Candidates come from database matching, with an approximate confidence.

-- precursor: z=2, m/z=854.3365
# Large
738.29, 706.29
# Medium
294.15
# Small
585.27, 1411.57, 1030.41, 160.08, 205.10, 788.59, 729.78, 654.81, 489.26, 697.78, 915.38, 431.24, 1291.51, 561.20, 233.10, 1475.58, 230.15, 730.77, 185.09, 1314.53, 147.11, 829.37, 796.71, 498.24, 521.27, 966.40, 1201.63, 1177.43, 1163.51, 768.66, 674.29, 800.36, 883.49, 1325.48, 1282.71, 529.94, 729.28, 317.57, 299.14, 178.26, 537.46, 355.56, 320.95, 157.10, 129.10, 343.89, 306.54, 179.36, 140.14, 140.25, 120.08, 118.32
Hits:
- MTPSNM[+15.9949]DDNTSGFM[+15.9949]K	99%
Formula: C67H106N18O28S3; Precursor error: -0.1 ppm; Bonds covered: 10 of 14; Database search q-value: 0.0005
Peak annotations: 120.08: imm(F) | 129.10: y1-H2O | 147.11: y1 | 157.10: PS-CO internal | 185.09: PS internal | 205.10: a2 | 230.15: y2-CH4SO | 233.10: b2 | 294.15: y2 | 299.14: PSN internal | 498.24: y4 | 561.20: PSNM[+15.9949]D internal | 585.27: y5 | 706.29: y13-CH4SO 2+ | 729.28: y13-H2O 2+ | 729.78: y13-NH3 2+ | 738.29: y13 2+ | 800.36: y7 | 915.38: y8 | 1030.41: y9 | 1177.43: y10 | 1291.51: y11 | 1314.53: y12-CH4SO | 1411.57: y13-CH4SO | 1475.58: y13

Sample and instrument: Recorded for this sample: organism: Saccharomyces cerevisiae. The protease used was trypsin. Method used for fragmentation: HCD.